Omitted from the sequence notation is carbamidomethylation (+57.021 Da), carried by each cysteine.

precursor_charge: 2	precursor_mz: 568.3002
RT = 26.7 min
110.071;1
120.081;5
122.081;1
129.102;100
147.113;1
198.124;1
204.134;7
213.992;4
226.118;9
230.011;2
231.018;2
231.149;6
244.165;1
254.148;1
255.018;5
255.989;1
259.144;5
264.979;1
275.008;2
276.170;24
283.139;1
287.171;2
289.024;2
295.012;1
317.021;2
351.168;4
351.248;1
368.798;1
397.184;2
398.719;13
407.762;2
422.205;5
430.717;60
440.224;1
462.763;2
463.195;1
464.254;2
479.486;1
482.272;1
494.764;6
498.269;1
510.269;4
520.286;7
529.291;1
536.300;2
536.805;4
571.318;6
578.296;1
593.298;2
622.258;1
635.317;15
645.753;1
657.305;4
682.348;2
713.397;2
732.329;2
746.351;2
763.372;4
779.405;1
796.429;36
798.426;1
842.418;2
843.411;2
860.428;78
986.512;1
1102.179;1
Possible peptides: {"FKPQGNIM(ox)GK": "99%"}
Mods: oxidation on M8; Formula: C50H82N14O14S; Theoretical neutral mass: 1134.5856 Da; Backbone bonds with an ion: 9 of 9; Protein: Solute carrier family 15 member 1 (SLC15A1, P46059); Location: 226-235; Species: Homo sapiens; Order taken from the database: none
Matched peaks:
mz,ion
129.102,y1-H2O
860.428,y8
430.717,y8++
796.429,y8-CH4SO
276.170,b2
635.317,y6
398.719,y8-CH4SO++
226.118,int. PQ
204.134,y2
571.318,y6-CH4SO
494.764,y9++
120.081,immonium F
422.205,y8-NH3++
259.144,b2-NH3
763.372,y7
351.168,y3
510.269,int. PQGNI
657.305,int. PQGNIM(ox)
397.184,int. PQGN
536.300,precursor-CH4SO++
843.411,y8-NH3
464.254,y4
746.351,y7-NH3
287.171,y3-CH4SO
462.763,y9-CH4SO++
578.296,y5
198.124,int. PQ-CO
283.139,int. PQG
147.113,y1

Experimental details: The sample was obtained from Homo sapiens. Cleaved with trypsin. Ion dissociation was performed by HCD.